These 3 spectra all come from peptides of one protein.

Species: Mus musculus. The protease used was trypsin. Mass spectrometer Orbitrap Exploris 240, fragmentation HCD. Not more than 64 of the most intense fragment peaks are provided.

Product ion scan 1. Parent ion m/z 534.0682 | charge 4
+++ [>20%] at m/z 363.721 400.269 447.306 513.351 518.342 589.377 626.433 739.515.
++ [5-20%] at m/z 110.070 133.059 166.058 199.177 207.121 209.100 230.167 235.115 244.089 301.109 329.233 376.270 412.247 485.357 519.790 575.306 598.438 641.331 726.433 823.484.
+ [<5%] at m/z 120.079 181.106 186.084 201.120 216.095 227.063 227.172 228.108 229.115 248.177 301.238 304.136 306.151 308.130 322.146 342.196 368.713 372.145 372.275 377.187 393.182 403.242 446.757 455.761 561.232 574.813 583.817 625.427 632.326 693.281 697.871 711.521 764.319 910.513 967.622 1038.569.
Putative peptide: (tmt)-VALLLLDQGASPHAAAK(tmt) (prob. 0.99)
Peak assignments: immonium H 110.070, int. HA-CO 181.106, int. QG 186.084, int. LL-CO 199.177, int. LD-CO 201.120, int. PH-CO 207.121, int. HA 209.100, int. GAS 216.095, int. LL 227.172, int. LD 229.115, whole tag 230.167, int. PH 235.115, int. DQ 244.089, int. DQG 301.109, a1 301.238, int. SPH-H2O 304.136, int. PHA 306.151, int. SPH 322.146, b1 329.233, int. LLD 342.196, y5++ 363.721, int. DQGA 372.145, a2 372.275, y1 376.270, int. PHAA 377.187, int. ASPH 393.182, b2 400.269, y6++ 412.247, y7-H2O++ 446.757, y2 447.306, y7++ 455.761, a3 485.357, b3 513.351, y3 518.342, y9++ 519.790, y10-H2O++ 574.813, y10-NH3++ 575.306, y10++ 583.817, y4 589.377, a4 598.438, b4 626.433, y11-H2O++ 632.326, y11++ 641.331, y12++ 697.871, a5 711.521, y5 726.433, b5 739.515, y6 823.484, y7 910.513, b7 967.622, y9 1038.569

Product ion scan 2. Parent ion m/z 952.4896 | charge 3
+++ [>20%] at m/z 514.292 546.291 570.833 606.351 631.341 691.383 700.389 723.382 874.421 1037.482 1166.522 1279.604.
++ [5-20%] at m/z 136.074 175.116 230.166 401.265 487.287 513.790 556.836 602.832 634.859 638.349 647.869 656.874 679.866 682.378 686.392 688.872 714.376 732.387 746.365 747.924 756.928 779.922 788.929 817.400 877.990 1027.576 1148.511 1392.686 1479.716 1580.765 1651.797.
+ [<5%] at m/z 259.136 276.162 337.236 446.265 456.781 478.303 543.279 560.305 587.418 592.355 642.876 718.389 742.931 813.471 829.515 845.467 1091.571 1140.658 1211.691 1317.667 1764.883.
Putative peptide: (tmt)-K(tmt)NQM(ox)DIATSLLEYGADANAVTR (prob. 0.99)
Peak assignments: immonium Y 136.074, y1 175.116, whole tag 230.166, y2-NH3 259.136, y2 276.162, y4 446.265, y5-NH3 543.279, b5++ 546.291, y5 560.305, b1 587.418, b6++ 602.832, y6 631.341, b7++ 638.349, b8-H2O++ 679.866, b8++ 688.872, b9-H2O++ 723.382, b9++ 732.387, y7 746.365, b10-H2O++ 779.922, b10++ 788.929, y8 817.400, b3 829.515, b11++ 845.467, y9 874.421, b5-CH4SO 1027.576, y10 1037.482, b5 1091.571, b6-CH4SO 1140.658, y11-H2O 1148.511, y11 1166.522, b7-CH4SO 1211.691, y12 1279.604, y13 1392.686, y14 1479.716, y15 1580.765, y16 1651.797, y17 1764.883

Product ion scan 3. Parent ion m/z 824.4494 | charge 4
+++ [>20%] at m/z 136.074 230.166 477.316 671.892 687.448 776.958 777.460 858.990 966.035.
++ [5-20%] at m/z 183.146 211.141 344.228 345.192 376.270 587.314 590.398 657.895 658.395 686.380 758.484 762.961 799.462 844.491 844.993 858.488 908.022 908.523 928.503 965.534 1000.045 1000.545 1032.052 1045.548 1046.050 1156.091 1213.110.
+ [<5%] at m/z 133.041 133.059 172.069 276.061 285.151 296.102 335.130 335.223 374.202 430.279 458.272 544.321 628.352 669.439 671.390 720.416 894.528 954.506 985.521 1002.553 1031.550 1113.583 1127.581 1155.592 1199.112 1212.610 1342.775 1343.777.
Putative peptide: (tmt)-DIEVLEGK(tmt)PIYVDC(cam)YGNLAPLTK(tmt) (prob. 0.99)
Peak assignments: immonium C(cam) 133.041, immonium Y 136.074, int. GN 172.069, int. PI-CO 183.146, int. PI 211.141, whole tag 230.166, int. DC(cam) 276.061, int. GNL 285.151, int. YGN 335.130, y4-H2O++ 335.223, y4++ 344.228, b1 345.192, int. PIY 374.202, y1 376.270, a2 430.279, b2 458.272, y2 477.316, int. EGK(tmt) 544.321, b3 587.314, y3 590.398, y4-H2O 669.439, b8++ 671.892, b4 686.380, y4 687.448, b9++ 720.416, y5 758.484, b10++ 776.958, b10++ isotope 777.460, b5 799.462, b11++ 858.488, b11++ isotope 858.990, b12++ 908.022, b12++ isotope 908.523, b6 928.503, b13++ 965.534, b13++ isotope 966.035, b7 985.521, b14++ 1045.548, b14++ isotope 1046.050, b16++ 1155.592, b17++ 1212.610, b17++ isotope 1213.110, b8 1342.775, b8 isotope 1343.777

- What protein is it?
  Ankyrin-3 (Ank3, G5E8K5).